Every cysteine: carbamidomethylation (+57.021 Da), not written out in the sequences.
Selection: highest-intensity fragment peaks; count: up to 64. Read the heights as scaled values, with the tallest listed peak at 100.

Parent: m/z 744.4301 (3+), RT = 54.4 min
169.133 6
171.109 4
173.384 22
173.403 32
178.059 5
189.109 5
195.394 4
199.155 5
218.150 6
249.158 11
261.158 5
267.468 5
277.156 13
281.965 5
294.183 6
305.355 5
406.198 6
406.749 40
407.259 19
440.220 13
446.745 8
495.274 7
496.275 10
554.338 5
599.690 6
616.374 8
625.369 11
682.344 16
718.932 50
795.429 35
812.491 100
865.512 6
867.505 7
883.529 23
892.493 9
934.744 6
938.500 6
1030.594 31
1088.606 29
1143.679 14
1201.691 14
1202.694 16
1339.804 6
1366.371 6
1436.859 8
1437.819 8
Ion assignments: 218.150 [y(2)], 616.374 [y(6)], 812.491 [y(8)], 406.749 [y(8)^2+], 883.529 [y(9)], 1030.594 [y(10)], 1143.679 [y(11)], 1339.804 [y(13)], 1436.859 [y(14)], 718.932 [y(14)^2+], 277.156 [b(2)], 440.220 [b(3)], 682.344 [b(5)], 795.429 [b(6)], 892.493 [b(7)], 1088.606 [b(9)], 1201.691 [b(10)], 865.512 [y(9)-H2O], 249.158 [a(2)], 294.183 [internal PPV], 406.198 [internal YLE], 496.275 [internal PVVEA], 554.338 [internal PPVLF], 625.369 [internal PPVLFA], 1202.694 [b(10) 13C]
Best hit: LYYLEIPPVLFAPVVEAVAK (99%)
Formula: C111H171N21O27
Precursor mass error: +1.4 ppm
Backbone bonds with an ion: 11 of 19
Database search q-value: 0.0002
Protein: Glucose-6-phosphate 1-dehydrogenase (zwf2, A0A0D8FTF9)
Protein's organism: Ferrimicrobium acidiphilum
Measured neutral mass: 2230.268 Da

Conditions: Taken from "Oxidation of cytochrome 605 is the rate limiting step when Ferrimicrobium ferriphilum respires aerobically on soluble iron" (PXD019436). Taxon: Ferrimicrobium acidiphilum DSM 19497. Sample conditions: run type: fraction series; strain: DSM 19497; material: cells; fraction: basic reverse phase fraction 07. Enzyme used for proteolysis: trypsin. Acquisition: HCD on Orbitrap Fusion.